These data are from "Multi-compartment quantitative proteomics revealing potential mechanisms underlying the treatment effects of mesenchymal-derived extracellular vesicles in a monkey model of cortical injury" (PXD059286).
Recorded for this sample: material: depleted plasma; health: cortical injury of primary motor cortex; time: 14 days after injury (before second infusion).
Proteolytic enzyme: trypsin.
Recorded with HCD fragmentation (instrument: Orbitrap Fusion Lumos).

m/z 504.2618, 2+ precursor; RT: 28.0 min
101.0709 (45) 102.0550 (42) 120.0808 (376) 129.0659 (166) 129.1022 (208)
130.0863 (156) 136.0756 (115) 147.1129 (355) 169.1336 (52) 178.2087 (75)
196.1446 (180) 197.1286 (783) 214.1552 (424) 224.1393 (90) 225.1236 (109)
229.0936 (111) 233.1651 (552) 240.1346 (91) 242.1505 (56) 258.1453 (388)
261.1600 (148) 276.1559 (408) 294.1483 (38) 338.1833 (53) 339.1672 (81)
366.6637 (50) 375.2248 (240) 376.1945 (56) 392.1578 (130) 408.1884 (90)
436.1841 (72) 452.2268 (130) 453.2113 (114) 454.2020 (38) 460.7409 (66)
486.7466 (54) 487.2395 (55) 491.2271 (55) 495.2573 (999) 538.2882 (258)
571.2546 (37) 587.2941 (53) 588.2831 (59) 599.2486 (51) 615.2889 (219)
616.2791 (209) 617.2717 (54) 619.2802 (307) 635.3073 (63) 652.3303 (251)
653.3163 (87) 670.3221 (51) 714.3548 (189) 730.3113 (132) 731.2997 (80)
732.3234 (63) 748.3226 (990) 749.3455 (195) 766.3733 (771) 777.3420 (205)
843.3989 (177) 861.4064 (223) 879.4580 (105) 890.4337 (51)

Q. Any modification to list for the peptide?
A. No, none.

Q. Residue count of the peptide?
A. Peptide length = 8 residues.

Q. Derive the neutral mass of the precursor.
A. 1006.509 Da, where the mass equals 2 times (m/z − 1.00728).

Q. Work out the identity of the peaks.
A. 495.26 precursor-H2O^2, 766.37 y6, 214.16 a2, 276.16 y2, 258.15 y2-H2O, 147.11 y1, 538.29 y4, 652.33 y5, 375.22 y3, 861.41 b7, 615.29 b5-H2O, 616.28 b5-NH3, 129.10 y1-H2O, 749.35 y6-NH3, 714.35 b6-H2O, 843.40 b7-H2O, 130.09 y1-NH3, 392.16 int NNY, 452.23 b4-H2O, 136.08 Y immonium, 453.21 b4-NH3, 229.09 int NN, 225.12 b2-NH3, 879.46 y7, 224.14 b2-H2O, 339.17 b3-NH3, 635.31 y5-NH3, 242.15 b2, 491.23 int NNYV, 338.18 b3-H2O, 101.07 a1, 102.06 E immonium

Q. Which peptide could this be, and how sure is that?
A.
  QINNYVEK (very high)

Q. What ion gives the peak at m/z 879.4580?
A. m/z 879.4580: y7, the last 7 residues (INNYVEK), charge 1+.

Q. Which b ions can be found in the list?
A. b2 and b7.